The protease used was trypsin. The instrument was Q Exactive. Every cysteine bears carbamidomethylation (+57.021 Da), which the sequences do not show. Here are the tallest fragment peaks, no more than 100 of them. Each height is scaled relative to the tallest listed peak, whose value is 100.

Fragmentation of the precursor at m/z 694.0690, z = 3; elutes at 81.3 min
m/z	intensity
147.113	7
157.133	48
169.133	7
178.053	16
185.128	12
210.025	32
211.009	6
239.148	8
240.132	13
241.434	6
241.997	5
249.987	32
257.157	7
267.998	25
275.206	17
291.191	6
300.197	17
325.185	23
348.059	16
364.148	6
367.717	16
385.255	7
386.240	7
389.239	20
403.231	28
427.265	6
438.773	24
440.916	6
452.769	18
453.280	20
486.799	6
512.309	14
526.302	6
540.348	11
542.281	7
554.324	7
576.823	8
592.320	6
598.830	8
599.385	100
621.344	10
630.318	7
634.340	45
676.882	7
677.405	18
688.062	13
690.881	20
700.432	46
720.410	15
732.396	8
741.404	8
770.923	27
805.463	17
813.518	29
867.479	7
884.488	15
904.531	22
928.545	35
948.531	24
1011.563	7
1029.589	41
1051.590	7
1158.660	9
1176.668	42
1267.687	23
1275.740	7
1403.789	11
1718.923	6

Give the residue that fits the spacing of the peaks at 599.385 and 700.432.
The gap equals 101.047 and corresponds to threonine (T), which has a residue mass of 101.048.

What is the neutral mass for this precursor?
Taking the proton mass 1.00728 off the m/z and then multiplying by 3 gives 2079.185 Da.

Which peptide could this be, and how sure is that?
ALKNLHGAVFTDLTPVQKK
Confidence: 99%

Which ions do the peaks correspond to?
147.113 → y1
157.133 → a2
185.128 → b2
257.157 → int(QK)
275.206 → y2
300.197 → y5^2
325.185 → int(PVQ)
364.148 → int(FTD)
367.717 → b7^2
385.255 → y3-H2O
386.240 → y3-NH3
403.231 → b8^2
427.265 → b4
452.769 → b9^2
453.280 → int(PVQK)
526.302 → b10^2
540.348 → b5
576.823 → b11^2
599.385 → y5
634.340 → b12^2
677.405 → b6
688.062 → prec-H2O^3
690.881 → b13^2
700.432 → y6
732.396 → b14-H2O^2
741.404 → b14^2
770.923 → y14^2
805.463 → b8
813.518 → y7
884.488 → y16^2
904.531 → b9
928.545 → y8
948.531 → y17^2
1029.589 → y9
1051.590 → b10
1158.660 → y10-H2O
1176.668 → y10
1267.687 → b12
1275.740 → y11
1403.789 → y13

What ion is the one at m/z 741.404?
m/z 741.404 = b14^2; the first 14 residues (ALKNLHGAVFTDLT), charge 2+.

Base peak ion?
The peak at m/z 599.385 is y5: the last 5 residues (PVQKK), charge 1+.

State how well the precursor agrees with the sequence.
The deviation from the calculated m/z of 694.0686 is +0.5 ppm.

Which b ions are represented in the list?
b2, b4, b5, b6, b7, b8, b9, b10, b11, b12, b13 and b14.